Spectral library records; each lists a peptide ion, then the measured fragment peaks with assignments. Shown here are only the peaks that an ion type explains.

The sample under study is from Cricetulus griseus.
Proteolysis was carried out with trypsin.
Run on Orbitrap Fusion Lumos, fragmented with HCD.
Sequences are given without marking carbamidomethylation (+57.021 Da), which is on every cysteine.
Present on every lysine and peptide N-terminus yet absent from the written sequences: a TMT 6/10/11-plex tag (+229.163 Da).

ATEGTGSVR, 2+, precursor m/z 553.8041
833.420 = 100.0 b7
175.119 = 90.0 y1
230.170 = 67.1 tag ion
746.388 = 54.7 b6
576.310 = 52.9 y6
806.400 = 48.5 y8
815.410 = 41.8 b7-H2O
301.207 = 35.5 b1
805.426 = 34.7 a7
544.799 = 31.9 precursor-H2O^2
531.298 = 31.3 b3
588.319 = 30.2 b4
689.367 = 26.5 b5
273.212 = 23.1 a1
705.353 = 19.7 y7
257.161 = 19.4 y2-NH3
158.092 = 18.5 y1-NH3
402.255 = 15.9 b2
661.372 = 11.3 a5
274.187 = 10.6 y2
904.494 = 9.7 a8
418.241 = 8.1 y4
503.303 = 7.9 a3
559.284 = 7.9 y6-NH3
932.485 = 7.7 b8
Estimated confidence: secure

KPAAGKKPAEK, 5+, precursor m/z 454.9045
230.170 = 100.0 tag ion
562.029 = 55.3 y10^3
673.408 = 45.3 y4
294.218 = 40.5 b1^2
376.276 = 11.2 y1
587.428 = 10.6 b1
842.540 = 9.9 y10^2
505.319 = 9.0 y2
506.000 = 8.3 y8^3
576.356 = 5.4 y3
Estimated confidence: secure